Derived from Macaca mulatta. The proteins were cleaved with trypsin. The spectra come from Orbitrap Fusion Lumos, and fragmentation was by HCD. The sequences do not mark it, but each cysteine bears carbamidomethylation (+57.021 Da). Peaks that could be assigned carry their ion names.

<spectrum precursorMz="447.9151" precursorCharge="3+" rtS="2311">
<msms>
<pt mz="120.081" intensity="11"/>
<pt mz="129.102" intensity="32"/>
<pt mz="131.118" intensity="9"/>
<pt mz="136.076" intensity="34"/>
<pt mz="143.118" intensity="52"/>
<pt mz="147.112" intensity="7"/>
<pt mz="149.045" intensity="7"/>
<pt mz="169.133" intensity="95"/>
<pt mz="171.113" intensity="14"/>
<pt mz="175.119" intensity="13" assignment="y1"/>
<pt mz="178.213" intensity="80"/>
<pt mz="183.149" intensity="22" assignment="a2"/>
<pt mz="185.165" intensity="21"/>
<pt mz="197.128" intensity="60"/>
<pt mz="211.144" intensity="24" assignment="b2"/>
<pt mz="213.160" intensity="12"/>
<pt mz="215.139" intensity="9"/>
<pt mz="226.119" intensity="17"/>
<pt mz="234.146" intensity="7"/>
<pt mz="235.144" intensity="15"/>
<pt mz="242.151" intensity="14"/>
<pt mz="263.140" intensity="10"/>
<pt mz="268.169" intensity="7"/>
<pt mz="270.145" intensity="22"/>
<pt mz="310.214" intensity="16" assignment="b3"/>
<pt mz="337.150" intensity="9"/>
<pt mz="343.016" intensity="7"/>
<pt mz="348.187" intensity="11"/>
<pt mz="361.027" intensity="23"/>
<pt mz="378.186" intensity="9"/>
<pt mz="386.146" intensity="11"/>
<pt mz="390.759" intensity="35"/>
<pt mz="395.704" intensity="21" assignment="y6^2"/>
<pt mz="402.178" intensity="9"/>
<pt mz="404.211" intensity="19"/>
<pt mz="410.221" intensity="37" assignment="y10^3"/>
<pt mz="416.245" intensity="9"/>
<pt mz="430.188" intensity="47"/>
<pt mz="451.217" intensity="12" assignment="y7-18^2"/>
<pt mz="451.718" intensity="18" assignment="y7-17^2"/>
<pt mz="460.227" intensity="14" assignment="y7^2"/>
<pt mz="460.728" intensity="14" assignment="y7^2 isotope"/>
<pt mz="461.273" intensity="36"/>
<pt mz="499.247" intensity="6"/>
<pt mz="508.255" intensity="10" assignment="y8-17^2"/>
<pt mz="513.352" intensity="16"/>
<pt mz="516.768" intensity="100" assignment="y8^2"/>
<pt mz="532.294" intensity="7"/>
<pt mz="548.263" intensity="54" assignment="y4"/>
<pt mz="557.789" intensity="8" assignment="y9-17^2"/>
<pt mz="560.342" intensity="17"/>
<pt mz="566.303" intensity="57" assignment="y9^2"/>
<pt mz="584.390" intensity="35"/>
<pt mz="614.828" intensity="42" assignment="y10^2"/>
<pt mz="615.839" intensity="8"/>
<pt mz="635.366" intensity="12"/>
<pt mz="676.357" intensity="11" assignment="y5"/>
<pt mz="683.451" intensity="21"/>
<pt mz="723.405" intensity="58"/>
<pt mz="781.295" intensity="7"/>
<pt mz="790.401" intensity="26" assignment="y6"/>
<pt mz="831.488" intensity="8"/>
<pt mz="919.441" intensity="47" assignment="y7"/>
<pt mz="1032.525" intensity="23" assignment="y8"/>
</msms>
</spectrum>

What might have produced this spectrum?
1. LPVIENKVCNR [99%]